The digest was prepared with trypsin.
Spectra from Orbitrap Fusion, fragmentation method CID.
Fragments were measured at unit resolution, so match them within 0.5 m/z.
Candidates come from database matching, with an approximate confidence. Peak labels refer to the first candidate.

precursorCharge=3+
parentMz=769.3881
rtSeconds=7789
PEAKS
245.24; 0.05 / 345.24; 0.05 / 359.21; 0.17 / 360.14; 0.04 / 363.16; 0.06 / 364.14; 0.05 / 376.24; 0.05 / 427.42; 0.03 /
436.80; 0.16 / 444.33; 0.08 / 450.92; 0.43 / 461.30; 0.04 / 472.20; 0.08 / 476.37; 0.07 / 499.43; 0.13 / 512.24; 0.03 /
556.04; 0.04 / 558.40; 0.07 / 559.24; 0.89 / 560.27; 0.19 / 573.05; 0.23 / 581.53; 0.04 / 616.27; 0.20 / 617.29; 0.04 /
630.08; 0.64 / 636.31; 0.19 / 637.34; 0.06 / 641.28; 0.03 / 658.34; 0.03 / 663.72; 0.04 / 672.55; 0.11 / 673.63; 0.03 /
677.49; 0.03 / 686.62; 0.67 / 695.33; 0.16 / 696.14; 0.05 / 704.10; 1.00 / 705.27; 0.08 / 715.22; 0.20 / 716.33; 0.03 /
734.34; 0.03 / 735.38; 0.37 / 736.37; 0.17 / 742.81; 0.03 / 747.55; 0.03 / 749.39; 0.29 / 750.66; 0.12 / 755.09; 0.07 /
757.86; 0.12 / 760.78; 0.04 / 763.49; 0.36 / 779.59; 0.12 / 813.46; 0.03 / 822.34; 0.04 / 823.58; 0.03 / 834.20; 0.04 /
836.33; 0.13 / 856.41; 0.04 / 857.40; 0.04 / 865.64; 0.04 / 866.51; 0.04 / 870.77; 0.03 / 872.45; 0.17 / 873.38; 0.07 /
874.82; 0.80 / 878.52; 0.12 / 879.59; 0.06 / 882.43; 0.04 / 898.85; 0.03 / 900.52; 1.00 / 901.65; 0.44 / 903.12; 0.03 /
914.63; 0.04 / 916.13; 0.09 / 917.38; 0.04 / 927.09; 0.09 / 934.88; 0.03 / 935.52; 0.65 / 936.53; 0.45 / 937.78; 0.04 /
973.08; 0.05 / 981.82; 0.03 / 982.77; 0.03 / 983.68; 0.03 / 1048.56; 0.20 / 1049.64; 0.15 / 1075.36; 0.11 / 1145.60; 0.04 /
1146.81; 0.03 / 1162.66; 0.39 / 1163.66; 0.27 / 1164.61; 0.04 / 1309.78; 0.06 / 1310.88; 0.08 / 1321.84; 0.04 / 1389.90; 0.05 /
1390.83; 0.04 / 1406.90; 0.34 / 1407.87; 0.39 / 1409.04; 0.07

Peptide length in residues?
Residue count: 18.

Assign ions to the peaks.
363.16 [y3], 476.37 [y4], 636.31 [y5], 749.39 [y6], 878.52 [y7], 935.52 [y8], 1048.56 [y9], 1162.66 [y10], 1309.78 [y11], 1406.90 [y12], 704.10 [y12 2+], 874.82 [y15 2+], 444.33 [b2], 559.24 [b3], 616.27 [b4], 900.52 [b6], 450.92 [b6 2+], 499.43 [b7 2+], 630.08 [b9 2+], 686.62 [b10 2+], 715.22 [b11 2+], 779.59 [b12 2+], 836.33 [b13 2+], 916.13 [b14 2+], 1145.60 [y10-NH3], 882.43 [b6-H2O], 735.38 [a5], 872.45 [a6], 573.05 [b8 2+ or y10-H2O 2+], 695.33 [y12-NH3 2+ or y12-H2O 2+], 560.27 [b3 M+1], 617.29 [b4 M+1], 637.34 [y5 M+1], 879.59 [y7 M+1], 901.65 [b6 M+1], 936.53 [y8 M+1], 1049.64 [y9 M+1], 1163.66 [y10 M+1]

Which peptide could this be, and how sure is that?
{"[TMT6plex]-DVDGFHPFNLGELC[Carbamidomethyl]ITSR": 0.99}